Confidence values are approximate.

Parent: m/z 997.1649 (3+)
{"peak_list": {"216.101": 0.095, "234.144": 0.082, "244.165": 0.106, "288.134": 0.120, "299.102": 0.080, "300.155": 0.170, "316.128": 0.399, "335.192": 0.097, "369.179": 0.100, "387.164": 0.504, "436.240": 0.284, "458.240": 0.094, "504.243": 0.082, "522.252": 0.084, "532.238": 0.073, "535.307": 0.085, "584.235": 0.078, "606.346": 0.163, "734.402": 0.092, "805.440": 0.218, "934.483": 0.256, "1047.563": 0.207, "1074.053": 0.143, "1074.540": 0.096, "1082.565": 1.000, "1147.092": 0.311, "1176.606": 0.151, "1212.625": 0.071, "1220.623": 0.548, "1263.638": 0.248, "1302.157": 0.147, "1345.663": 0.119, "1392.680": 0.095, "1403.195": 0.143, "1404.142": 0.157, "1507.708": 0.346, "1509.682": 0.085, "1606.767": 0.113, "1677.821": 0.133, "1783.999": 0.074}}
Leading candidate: ALN[+0.9840]SYFEPPVEESALERRPETISEPK (prob. 0.90)
Mods: deamidation on N3; Error: +0.4 ppm; Intensity explained: 38%; Cleavages seen: 7 of 25; Source protein: Tyrosyl-DNA phosphodiesterase 2 (TDP2, O95551); Precursor neutral mass: 2988.473 Da; Order taken from the database: A1-L2, P8-E24, P25-K26
Peak labels: y_2 (244.165); y_19^2 (1082.565); y_20^2 (1147.092); y_21^2 (1220.623); y_22^2 (1302.157); y_23^2 (1345.663); y_24^2 (1403.195); b_3 (300.155); y_19-NH3^2 (1074.053); b_4-H2O (369.179); b_5-H2O (532.238)

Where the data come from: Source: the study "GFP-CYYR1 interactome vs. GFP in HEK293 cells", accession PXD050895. Sample: Homo sapiens. The sample: strain: HEK293; material: cell lysate; extract: GFP-Trap affinity pull-down. Proteins were proteolysed with trypsin. Fragmentation by HCD; spectra measured on Q Exactive HF-X.